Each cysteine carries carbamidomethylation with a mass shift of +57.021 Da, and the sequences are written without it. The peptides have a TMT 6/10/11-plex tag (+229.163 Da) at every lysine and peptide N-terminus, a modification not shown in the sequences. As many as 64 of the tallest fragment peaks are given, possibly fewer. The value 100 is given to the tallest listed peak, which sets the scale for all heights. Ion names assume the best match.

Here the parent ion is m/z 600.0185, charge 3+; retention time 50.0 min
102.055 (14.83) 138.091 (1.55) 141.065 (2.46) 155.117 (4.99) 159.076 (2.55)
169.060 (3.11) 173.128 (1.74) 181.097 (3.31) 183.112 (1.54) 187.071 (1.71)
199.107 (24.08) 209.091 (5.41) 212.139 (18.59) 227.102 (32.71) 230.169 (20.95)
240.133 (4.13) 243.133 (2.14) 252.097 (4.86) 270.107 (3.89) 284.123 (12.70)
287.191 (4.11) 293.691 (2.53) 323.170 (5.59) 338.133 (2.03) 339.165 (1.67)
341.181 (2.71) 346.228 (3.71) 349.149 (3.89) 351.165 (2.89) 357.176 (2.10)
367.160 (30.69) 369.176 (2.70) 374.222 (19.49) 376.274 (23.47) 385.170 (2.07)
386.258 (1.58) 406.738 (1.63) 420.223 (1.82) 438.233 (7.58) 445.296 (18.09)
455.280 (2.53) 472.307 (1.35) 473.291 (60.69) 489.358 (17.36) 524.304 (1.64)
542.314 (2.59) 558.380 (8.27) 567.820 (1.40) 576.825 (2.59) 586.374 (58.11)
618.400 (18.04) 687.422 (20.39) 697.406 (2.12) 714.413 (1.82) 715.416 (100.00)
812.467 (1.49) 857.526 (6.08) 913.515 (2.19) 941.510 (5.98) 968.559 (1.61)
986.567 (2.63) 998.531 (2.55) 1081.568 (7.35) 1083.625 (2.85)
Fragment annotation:
376.274 → y(1)
489.358 → y(2)
618.400 → y(3)
857.526 → y(6)
986.567 → y(7)
1083.625 → y(8)
542.314 → y(8) 2+
287.191 → b(1)
374.222 → b(2)
473.291 → b(3)
586.374 → b(4)
715.416 → b(5)
812.467 → b(6)
941.510 → b(7)
998.531 → b(8)
1081.568 → b(9)
968.559 → y(7)-H2O
455.280 → b(3)-H2O
697.406 → b(5)-H2O
346.228 → a(2)
445.296 → a(3)
558.380 → a(4)
687.422 → a(5)
913.515 → a(7)
141.065 → internal GT[-18.0106]
155.117 → internal T[-18.0106]V-CO
159.076 → internal EG-CO
169.060 → internal EG-H2O
183.112 → internal T[-18.0106]V
187.071 → internal EG
199.107 → internal EP-CO
209.091 → internal EP-H2O
227.102 → internal EP
240.133 → internal GT[-18.0106]V
243.133 → internal LE
252.097 → internal EGT[-18.0106]-H2O
270.107 → internal EGT[-18.0106]
284.123 → internal PEG
367.160 → internal PEGT[-18.0106]
369.176 → internal EGT[-18.0106]V
102.055 → imm(E)
230.169 → tag ion
Candidate peptides: {"GSVLEPEGT[-18.0106]VEIK": "90%"}
Mods: dehydration on T9 | Error: +2.6 ppm | Explained intensity: 89% | Bonds covered: 12 of 12 | Protein match: Acetyl-CoA carboxylase 1 (Acaca, Q5SWU9) | Species: Mus musculus | Order taken from the database: none

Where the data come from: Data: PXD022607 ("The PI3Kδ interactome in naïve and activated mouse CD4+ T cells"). The analysed material came from Mus musculus. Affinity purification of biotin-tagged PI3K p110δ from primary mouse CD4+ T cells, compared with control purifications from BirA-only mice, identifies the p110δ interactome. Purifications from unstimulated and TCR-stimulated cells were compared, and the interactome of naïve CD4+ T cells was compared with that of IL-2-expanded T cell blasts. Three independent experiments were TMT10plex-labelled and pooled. Experimental condition: material: CD4+ T cell blasts; extract: streptavidin affinity purification; mixed: p110δ-AviTag vs control pull-down, unstimulated vs TCR-stimulated. Digestion protease: trypsin. Spectra were recorded on Q Exactive Plus using HCD fragmentation.